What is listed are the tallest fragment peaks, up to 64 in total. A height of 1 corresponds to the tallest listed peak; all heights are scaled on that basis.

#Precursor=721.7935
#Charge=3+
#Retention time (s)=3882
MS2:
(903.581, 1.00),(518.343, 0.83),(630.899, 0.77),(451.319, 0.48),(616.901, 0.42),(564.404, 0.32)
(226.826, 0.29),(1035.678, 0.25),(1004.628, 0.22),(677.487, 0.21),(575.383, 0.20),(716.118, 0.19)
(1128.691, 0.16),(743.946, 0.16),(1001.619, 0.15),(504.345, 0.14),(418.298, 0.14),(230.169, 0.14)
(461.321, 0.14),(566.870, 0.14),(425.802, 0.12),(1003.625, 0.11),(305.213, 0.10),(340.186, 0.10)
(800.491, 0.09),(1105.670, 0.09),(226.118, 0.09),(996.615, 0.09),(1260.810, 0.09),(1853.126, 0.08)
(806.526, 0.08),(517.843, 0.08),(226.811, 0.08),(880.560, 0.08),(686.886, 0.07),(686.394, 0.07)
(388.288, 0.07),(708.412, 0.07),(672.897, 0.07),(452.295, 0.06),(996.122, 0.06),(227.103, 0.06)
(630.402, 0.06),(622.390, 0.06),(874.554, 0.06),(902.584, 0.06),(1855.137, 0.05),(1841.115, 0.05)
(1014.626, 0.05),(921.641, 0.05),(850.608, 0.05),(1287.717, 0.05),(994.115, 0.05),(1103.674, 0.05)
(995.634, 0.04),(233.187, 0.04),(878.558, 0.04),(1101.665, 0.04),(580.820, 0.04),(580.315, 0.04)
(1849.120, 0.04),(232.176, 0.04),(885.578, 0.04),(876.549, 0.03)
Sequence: [+304.2071]-LK[+304.2071]ANPQPELLK[+304.2071] - 0.99
Modified residues: a TMTpro tag on the N-terminus, a TMTpro tag on K2 and a TMTpro tag on K11 | Monoisotopic mass: 2162.3609 Da | Error: -1.0 ppm | Explained intensity: 63% | Cleavages seen: 10 of 10 | Neutral mass: 2162.359 Da
Annotated peaks: [(226.118, "PQ internal"), (227.103, "PE internal"), (305.213, "cleaved tag"), (340.186, "PEL internal"), (418.298, "b1"), (425.802, "b2²⁺"), (451.319, "y1"), (452.295, "y5²⁺"), (461.321, "b3²⁺"), (504.345, "K[+304.2071]A internal"), (518.343, "b4²⁺"), (564.404, "y2"), (566.870, "b5²⁺"), (622.390, "b6-NH3²⁺"), (630.899, "b6²⁺"), (677.487, "y3"), (716.118, "parent-NH3³⁺"), (743.946, "b8²⁺"), (800.491, "b9²⁺"), (806.526, "y4"), (885.578, "y5-H2O"), (903.581, "y5"), (921.641, "b3"), (1035.678, "b4"), (1128.691, "y7")]

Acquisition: The peptides come from proteins digested with trypsin. Instrument: Orbitrap Fusion Lumos.